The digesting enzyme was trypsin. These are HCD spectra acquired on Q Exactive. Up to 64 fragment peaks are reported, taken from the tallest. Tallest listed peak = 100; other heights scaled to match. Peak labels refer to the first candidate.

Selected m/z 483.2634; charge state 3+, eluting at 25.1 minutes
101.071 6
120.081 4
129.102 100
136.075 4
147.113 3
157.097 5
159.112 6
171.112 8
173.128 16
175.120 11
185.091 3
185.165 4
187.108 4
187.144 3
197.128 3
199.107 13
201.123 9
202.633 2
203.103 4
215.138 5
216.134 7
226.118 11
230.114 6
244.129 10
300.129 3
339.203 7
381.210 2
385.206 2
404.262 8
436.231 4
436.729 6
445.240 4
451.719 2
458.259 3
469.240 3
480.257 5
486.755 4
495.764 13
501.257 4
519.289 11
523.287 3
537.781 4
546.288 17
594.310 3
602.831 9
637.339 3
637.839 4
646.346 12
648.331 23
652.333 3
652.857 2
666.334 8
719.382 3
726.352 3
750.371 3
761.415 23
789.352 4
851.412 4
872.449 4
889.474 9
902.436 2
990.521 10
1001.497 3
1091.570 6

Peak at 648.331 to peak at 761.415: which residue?
The gap amounts to 113.084; the matching residue is leucine or isoleucine (L/I) at residue mass 113.084.

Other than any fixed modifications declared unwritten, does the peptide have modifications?
Yes, report carbamidomethylation on the N-terminus.

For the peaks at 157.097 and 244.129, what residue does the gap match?
Between the peaks lies a gap of 87.032, matching serine (S), for which the residue mass is 87.032.

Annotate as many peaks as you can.
- 175.120: y(1) +R
- 404.262: y(3) +TK
- 202.633: y(3)^2+
- 519.289: y(4) +D
- 648.331: y(5) +E
- 761.415: y(6) +L
- 381.210: y(6)^2+
- 889.474: y(7) +Q
- 445.240: y(7)^2+
- 990.521: y(8) +T
- 495.764: y(8)^2+
- 1091.570: y(9) +T
- 546.288: y(9)^2+
- 602.831: y(10)^2+ +L
- 646.346: y(11)^2+ +S
- 157.097: b(1) +(+57.02)-V
- 244.129: b(2) +S
- 458.259: b(4) +LT
- 637.339: b(11)^2+
- 872.449: y(7)-NH3
- 436.231: y(7)-H2O^2+
- 436.729: y(7)-NH3^2+
- 486.755: y(8)-H2O^2+
- 637.839: y(11)-NH3^2+
- 226.118: b(2)-H2O
- 339.203: b(3)-H2O
- 129.102: a(1)
- 216.134: a(2)
- 173.128: int(SL-CO)
- 185.091: int(TT-H2O)
- 187.144: int(LT-CO)
- 197.128: int(LT-H2O)
- 201.123: int(SL)
- 203.103: int(TT)
- 215.138: int(LT)
- 230.114: int(TQ)
- 101.071: immonium Q

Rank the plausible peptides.
(+57.02)-VSLTTQLEDTKR, probable